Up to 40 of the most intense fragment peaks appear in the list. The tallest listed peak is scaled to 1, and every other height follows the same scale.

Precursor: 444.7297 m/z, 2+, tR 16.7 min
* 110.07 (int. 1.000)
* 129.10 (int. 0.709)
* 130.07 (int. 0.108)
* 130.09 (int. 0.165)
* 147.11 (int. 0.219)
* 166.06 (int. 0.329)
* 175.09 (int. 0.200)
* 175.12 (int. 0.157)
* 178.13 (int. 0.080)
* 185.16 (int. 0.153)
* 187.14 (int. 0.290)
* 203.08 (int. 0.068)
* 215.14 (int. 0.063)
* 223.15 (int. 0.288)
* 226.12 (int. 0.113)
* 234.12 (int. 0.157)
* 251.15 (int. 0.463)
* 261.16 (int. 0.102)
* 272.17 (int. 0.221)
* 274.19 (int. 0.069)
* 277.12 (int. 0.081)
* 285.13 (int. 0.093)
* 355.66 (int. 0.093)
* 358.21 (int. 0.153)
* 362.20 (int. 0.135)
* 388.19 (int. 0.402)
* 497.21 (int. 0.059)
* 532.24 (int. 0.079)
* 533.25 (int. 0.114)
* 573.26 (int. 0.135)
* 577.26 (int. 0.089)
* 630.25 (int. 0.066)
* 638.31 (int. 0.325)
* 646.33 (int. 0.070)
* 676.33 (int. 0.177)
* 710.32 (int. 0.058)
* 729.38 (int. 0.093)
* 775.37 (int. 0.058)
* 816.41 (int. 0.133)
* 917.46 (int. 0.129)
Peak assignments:
147.11: y1
261.16: y2
362.20: y3
638.31: y5
775.37: y6
388.19: y6 2+
251.15: b2
129.10: y1-H2O
130.09: y1-NH3
223.15: a2
277.12: FE internal
285.13: HF internal
110.07: immonium H
Assignment: IHFETNK
Estimated confidence: 99%
Modified residues: none; Molecular formula: C40H61N11O12; Monoisotopic mass: 887.4501 Da; Precursor mass error: -5.9 ppm; Explained intensity: 54%; Backbone bonds with an ion: 5 of 6; Measured neutral mass: 887.445 Da

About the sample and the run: The proteins had been digested by trypsin. Precursors were fragmented using HCD; instrument: Orbitrap Exploris 480.